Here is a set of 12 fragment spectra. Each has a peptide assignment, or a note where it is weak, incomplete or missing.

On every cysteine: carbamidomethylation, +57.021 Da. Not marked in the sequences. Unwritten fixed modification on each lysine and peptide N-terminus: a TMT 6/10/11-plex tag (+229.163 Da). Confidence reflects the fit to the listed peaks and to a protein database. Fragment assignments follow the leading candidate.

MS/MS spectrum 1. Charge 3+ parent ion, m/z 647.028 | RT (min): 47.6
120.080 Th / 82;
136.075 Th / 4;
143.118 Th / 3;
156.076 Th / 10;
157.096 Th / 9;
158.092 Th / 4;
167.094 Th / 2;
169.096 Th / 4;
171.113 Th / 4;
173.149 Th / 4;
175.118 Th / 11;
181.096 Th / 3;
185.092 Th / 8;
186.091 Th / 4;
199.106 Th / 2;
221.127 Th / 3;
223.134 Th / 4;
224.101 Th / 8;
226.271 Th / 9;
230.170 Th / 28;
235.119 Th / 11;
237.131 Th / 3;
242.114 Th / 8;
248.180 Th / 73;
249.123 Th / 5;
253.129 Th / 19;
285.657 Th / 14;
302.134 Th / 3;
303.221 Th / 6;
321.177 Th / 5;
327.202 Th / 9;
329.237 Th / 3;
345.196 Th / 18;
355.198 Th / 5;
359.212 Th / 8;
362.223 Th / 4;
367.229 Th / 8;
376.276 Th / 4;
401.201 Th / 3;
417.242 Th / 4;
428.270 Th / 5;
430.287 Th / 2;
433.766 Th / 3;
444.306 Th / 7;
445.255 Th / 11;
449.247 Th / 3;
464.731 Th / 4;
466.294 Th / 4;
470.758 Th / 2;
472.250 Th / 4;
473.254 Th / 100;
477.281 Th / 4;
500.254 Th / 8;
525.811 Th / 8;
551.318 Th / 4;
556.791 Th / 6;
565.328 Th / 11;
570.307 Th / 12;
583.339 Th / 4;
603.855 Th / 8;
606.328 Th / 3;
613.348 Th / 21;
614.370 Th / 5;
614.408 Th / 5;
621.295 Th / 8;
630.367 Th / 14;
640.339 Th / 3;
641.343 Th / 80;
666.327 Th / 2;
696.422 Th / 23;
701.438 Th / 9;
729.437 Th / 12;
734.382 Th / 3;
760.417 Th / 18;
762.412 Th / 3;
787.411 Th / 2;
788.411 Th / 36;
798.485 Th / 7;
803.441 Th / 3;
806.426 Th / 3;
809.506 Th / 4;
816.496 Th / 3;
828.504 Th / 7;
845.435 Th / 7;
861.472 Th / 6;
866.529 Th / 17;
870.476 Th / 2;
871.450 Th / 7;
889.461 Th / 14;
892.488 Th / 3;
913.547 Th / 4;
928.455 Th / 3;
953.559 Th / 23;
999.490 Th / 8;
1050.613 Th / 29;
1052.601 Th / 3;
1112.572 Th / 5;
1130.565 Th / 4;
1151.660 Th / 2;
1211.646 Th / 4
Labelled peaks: no assignments
Match: unassigned

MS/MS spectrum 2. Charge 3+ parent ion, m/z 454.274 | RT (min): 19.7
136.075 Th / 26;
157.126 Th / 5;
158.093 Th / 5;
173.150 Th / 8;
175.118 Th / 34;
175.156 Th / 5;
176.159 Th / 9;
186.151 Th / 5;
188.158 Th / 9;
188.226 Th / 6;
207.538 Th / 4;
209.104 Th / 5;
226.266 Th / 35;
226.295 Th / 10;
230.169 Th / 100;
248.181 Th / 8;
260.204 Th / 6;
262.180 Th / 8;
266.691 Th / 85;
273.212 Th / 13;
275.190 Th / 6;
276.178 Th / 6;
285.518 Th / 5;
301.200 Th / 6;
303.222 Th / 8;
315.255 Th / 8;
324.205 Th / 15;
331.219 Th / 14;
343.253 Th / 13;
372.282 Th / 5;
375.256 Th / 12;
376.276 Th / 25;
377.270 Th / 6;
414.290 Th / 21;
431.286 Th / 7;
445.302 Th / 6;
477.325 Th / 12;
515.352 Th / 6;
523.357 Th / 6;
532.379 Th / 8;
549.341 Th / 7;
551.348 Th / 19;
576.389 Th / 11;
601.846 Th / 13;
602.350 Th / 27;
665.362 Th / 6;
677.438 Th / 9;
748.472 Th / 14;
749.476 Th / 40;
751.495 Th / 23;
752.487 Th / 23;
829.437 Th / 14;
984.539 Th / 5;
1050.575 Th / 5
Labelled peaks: no assignments
Match: unidentified

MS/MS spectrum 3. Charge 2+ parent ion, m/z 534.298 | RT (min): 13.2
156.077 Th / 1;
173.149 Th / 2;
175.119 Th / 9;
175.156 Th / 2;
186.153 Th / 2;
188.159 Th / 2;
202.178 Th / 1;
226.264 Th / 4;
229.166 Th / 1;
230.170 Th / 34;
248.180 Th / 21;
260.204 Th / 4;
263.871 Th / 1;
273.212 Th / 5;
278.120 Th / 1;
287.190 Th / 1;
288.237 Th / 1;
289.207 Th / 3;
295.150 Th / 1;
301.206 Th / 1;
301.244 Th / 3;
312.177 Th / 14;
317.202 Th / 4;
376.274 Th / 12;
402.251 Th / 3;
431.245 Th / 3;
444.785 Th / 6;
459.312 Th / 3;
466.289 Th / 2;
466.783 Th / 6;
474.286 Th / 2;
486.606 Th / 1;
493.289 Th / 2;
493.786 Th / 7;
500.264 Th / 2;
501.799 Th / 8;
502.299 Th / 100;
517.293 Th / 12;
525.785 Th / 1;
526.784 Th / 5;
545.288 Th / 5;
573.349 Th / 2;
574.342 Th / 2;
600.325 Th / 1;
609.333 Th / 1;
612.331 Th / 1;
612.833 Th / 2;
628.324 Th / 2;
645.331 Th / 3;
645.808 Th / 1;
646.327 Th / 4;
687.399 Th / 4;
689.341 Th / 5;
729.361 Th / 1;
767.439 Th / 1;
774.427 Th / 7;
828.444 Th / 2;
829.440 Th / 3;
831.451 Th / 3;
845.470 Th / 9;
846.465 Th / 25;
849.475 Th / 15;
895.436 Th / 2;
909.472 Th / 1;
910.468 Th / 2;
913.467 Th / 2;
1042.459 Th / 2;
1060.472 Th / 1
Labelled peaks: no assignments
Match: no peptide assigned

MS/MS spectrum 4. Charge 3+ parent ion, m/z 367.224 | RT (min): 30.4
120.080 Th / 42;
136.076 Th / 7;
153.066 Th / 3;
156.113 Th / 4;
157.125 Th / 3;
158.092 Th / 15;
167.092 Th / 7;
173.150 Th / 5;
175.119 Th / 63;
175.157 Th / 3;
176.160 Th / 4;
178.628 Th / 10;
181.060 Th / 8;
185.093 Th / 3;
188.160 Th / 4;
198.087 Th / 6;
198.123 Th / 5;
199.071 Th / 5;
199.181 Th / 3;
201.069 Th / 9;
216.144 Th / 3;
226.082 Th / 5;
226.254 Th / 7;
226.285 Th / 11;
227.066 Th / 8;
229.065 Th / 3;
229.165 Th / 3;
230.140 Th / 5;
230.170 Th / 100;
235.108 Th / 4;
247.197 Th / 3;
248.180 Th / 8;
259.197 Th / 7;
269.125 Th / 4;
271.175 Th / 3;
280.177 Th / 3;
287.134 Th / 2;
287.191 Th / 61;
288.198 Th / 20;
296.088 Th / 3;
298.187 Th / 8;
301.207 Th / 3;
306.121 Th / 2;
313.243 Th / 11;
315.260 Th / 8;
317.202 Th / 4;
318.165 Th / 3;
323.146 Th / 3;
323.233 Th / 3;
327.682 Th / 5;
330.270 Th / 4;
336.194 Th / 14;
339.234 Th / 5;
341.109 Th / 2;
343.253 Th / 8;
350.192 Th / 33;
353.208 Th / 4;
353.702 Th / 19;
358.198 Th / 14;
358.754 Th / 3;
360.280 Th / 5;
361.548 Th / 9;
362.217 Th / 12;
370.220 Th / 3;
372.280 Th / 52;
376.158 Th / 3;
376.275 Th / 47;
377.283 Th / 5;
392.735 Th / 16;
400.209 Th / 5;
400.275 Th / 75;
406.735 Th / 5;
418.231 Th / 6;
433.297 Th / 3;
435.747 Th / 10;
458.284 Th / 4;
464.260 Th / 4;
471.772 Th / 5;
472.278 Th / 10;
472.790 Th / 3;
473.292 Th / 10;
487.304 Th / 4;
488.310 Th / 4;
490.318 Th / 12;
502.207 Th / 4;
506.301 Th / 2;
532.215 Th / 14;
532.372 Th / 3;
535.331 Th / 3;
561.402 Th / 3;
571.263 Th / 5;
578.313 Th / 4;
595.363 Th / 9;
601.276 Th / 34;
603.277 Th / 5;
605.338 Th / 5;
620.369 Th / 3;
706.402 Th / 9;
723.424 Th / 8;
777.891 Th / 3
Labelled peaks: no assignments
Match: unknown

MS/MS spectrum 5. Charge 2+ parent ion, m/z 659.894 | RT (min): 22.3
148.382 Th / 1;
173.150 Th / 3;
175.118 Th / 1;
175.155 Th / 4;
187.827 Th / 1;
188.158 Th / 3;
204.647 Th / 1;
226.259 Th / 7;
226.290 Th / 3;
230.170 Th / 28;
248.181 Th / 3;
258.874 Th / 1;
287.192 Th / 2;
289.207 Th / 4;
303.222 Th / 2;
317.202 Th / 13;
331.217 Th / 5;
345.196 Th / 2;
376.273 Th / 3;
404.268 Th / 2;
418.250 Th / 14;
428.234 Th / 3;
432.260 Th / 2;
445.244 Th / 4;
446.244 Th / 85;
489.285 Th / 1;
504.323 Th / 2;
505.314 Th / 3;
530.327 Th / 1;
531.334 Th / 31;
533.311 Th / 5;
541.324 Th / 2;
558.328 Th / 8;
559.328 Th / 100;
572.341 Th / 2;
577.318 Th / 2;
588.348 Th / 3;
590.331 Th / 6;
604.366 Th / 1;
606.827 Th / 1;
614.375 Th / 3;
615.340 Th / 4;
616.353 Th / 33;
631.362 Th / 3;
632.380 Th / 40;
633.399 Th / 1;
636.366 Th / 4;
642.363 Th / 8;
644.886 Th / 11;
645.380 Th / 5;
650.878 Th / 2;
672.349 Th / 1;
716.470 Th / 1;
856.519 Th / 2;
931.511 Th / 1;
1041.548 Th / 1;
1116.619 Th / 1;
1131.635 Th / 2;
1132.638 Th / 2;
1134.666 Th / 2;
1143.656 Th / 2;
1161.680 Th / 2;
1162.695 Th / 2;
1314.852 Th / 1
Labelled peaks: no assignments
Match: no peptide assigned

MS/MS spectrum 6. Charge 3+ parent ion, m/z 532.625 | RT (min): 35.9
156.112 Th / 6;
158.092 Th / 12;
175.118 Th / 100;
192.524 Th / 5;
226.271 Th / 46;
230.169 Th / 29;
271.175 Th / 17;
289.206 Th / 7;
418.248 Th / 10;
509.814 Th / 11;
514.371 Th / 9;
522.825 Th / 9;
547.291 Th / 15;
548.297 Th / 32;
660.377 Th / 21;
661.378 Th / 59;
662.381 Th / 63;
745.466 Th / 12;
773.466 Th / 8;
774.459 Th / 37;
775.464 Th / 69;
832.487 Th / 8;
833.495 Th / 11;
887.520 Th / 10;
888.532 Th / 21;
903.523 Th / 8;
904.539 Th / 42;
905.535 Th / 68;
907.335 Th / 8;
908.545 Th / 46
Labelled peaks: no assignments
Match: unknown

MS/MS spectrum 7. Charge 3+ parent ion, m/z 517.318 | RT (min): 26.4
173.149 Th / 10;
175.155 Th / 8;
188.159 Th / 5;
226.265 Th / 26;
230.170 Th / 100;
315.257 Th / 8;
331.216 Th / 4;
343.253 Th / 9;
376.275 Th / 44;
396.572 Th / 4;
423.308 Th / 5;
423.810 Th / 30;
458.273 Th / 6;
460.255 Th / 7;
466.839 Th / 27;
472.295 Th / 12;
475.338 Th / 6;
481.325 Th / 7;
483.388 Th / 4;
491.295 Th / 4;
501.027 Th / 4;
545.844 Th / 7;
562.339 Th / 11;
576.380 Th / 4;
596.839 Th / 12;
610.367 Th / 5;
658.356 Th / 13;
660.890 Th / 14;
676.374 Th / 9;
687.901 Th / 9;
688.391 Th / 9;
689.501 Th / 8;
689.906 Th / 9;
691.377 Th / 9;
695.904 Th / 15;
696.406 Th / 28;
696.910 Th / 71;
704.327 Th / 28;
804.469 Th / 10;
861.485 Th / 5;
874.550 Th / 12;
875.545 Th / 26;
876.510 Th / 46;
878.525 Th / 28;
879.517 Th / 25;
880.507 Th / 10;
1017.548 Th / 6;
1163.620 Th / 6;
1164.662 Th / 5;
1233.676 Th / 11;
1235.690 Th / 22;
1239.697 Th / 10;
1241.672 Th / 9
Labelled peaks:
230.170,whole tag
376.275,y1
423.810,y3^2
704.327,b4
460.255,b2
481.325,y4^2
545.844,y5^2
610.367,y6^2
331.216,b1
Match: TEEDLKK (prob. 80%)

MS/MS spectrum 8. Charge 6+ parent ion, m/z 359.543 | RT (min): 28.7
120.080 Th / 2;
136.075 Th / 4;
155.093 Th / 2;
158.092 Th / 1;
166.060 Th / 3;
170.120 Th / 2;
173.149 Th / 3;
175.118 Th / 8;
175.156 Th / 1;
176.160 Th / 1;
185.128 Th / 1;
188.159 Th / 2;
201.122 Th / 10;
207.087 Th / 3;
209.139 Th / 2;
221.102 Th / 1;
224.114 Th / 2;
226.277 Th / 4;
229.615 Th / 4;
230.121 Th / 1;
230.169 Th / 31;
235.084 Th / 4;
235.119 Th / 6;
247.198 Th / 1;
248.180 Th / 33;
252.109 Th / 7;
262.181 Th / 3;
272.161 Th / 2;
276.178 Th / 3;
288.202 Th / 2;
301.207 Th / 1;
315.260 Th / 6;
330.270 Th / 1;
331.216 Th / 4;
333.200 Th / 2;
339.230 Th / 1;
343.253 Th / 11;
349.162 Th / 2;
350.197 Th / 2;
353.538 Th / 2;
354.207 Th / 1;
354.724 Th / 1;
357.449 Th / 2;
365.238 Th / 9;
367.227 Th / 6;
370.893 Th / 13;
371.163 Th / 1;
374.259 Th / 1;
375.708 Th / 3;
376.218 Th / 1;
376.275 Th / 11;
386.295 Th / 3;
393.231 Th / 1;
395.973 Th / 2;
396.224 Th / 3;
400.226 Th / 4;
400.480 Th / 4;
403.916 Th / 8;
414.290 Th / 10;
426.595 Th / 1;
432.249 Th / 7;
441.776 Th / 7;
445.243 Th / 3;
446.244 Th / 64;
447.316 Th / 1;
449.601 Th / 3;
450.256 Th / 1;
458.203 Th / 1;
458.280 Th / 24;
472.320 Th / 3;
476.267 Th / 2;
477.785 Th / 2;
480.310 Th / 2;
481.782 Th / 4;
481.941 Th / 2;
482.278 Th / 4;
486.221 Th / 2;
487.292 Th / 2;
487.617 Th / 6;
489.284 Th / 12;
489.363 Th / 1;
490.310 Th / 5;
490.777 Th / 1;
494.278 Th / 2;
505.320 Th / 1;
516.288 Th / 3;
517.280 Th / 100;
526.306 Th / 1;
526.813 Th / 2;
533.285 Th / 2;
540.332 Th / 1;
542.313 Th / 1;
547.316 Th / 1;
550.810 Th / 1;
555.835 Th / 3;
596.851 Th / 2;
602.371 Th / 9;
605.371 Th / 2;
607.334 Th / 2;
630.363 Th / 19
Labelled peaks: no assignments
Match: unidentified

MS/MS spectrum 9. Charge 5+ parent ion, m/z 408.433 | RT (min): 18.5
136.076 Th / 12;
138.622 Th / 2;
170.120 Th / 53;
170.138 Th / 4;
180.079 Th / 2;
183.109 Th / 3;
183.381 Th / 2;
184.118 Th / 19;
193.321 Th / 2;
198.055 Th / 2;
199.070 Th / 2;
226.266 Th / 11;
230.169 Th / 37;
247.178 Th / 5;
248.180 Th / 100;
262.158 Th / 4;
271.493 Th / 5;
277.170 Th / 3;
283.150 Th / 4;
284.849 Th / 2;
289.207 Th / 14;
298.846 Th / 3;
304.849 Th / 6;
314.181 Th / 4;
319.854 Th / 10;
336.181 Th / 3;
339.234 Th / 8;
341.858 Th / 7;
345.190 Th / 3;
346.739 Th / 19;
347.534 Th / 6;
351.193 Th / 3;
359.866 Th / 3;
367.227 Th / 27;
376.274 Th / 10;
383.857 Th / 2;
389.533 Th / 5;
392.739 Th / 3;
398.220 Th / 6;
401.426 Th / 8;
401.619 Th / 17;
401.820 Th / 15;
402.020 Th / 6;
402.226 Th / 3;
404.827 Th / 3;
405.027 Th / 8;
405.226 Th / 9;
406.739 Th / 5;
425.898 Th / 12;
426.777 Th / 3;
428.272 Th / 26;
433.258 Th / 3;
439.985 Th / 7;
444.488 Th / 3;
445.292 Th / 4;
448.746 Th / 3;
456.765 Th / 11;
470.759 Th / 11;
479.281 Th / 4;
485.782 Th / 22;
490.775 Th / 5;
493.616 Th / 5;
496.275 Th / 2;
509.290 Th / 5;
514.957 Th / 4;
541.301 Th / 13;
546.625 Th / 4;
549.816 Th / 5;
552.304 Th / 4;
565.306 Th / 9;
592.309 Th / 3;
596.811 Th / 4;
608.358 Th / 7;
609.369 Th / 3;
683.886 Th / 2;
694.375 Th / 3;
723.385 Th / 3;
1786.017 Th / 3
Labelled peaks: no assignments
Match: none found

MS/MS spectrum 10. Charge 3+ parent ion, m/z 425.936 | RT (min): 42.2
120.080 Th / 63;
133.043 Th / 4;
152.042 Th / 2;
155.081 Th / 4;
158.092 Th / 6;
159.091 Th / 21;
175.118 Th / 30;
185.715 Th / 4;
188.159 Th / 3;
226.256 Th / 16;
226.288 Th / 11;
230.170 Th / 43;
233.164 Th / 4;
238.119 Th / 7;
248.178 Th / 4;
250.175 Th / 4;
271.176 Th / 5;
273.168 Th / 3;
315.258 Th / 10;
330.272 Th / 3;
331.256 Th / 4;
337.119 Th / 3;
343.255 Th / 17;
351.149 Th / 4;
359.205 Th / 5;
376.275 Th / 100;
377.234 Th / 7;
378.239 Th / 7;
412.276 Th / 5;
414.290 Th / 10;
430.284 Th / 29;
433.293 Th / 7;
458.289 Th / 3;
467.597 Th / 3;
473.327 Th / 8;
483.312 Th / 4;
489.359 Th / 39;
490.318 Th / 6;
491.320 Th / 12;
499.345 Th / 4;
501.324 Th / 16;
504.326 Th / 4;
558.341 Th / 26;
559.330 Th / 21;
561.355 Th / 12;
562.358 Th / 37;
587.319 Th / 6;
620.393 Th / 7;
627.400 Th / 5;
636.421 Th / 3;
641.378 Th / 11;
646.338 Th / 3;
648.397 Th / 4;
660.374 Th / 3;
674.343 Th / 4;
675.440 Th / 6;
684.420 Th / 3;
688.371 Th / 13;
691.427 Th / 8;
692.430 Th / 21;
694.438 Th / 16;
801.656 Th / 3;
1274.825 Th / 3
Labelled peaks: no assignments
Match: no peptide assigned

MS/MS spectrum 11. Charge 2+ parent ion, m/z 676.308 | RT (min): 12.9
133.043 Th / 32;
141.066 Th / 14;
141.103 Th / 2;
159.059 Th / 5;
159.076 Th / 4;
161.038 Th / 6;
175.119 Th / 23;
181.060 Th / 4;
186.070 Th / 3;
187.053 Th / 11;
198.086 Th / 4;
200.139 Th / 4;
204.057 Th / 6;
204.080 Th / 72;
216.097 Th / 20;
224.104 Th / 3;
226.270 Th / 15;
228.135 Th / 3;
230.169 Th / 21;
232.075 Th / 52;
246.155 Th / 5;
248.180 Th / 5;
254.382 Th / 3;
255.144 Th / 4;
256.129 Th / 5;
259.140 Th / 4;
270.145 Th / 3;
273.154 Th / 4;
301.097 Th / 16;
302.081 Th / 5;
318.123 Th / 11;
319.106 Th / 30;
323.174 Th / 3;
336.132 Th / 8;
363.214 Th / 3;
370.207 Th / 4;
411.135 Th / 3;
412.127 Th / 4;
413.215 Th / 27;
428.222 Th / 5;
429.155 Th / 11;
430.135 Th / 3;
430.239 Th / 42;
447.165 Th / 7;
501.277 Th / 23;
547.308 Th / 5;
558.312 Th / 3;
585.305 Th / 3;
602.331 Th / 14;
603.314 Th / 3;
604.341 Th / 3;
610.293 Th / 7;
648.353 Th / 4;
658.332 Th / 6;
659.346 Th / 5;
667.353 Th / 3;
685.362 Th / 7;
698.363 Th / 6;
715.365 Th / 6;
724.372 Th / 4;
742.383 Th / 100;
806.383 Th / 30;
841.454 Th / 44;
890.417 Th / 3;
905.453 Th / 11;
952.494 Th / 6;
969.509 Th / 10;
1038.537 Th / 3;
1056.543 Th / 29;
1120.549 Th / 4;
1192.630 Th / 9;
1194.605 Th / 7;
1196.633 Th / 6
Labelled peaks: no assignments
Match: no confident match

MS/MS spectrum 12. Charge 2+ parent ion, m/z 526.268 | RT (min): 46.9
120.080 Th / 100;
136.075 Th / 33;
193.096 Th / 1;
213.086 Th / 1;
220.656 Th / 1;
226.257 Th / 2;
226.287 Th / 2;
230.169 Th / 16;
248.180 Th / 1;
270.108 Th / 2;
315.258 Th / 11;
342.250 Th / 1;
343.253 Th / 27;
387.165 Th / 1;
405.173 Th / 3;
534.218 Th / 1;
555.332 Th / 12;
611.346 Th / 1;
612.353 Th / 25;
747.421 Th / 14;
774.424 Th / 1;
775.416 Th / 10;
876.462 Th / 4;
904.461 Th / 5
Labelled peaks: no assignments
Match: unassigned

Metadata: Species: Homo sapiens. The sample: strain: SaOS-2; material: osteosarcoma cells; tmt mix: MST4 overexpression and empty vector control, three replicates each. The digesting enzyme was trypsin. Acquired on Orbitrap Fusion with HCD.